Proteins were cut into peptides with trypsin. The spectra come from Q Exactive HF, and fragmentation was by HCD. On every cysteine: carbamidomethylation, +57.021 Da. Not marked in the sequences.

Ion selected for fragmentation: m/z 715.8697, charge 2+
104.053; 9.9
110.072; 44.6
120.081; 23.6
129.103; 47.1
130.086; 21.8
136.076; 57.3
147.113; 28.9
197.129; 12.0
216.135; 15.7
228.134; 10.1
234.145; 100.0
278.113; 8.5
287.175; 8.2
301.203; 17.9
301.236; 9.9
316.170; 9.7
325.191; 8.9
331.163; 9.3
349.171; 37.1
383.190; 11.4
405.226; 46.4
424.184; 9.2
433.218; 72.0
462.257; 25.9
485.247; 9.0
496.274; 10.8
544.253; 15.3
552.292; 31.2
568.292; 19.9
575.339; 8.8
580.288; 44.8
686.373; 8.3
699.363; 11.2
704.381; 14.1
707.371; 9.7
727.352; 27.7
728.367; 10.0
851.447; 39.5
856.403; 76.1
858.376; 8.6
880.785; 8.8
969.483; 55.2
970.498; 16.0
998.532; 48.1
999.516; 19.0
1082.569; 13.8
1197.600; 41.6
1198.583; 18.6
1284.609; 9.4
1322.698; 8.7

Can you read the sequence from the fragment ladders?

For the precursor at m/z 715.8697 in charge state 2+, the neutral mass is 1429.725 Da.

y series | from C-terminus | start H2O + H+ (19.018):
y1 147.113: +128.095 = K
y2 234.145: +87.032 = S
y3 349.171: +115.026 = D
y4 462.257: +113.086 = L/I
y5 575.339: +113.082 = L/I
y6 704.381: +129.042 = E
y7 851.447: +147.066 = F
y8 998.532: +147.085 = F
From the last y ion up to MH+: 432.20 = an unassigned stretch

b ladder, read from the N-terminal end, beginning with a proton (1.007):
b? 433.218: +432.211 = an unassigned stretch
b? 580.288: +147.070 = F
b? 727.352: +147.064 = F
b? 856.403: +129.051 = E
b? 969.483: +113.080 = L/I
b? 1082.569: +113.086 = L/I
b? 1197.600: +115.031 = D
Delta mass, final b ion to full peptide (MH+ minus water): 215.12 = a gap, perhaps K + S

Together the steps give [432.211 Da]FFELLDSK, with each open stretch written as its mass. L = Leu or Ile.

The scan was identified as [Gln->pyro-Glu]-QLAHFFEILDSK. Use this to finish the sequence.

[Gln->pyro-Glu]-QLAH accounts for the 432.211 gap (calc. 432.212).
Total: 1429.724 Da calculated, 1429.725 Da from the precursor.

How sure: almost certain
Assignments:
110.072 immonium H
120.081 immonium F
129.103 y1-18
130.086 y1-17
147.113 y1
197.129 a2
216.135 y2-18
234.145 y2
331.163 y3-18
349.171 y3
405.226 a4
424.184 internal FFE
433.218 b4
462.257 y4
485.247 b8^2
552.292 a5
568.292 y9^2
575.339 y5
580.288 b5
686.373 y6-18
699.363 a6
704.381 y6
727.352 b6
851.447 y7
856.403 b7
969.483 b8
998.532 y8
1082.569 b9
1197.600 b10
1284.609 b11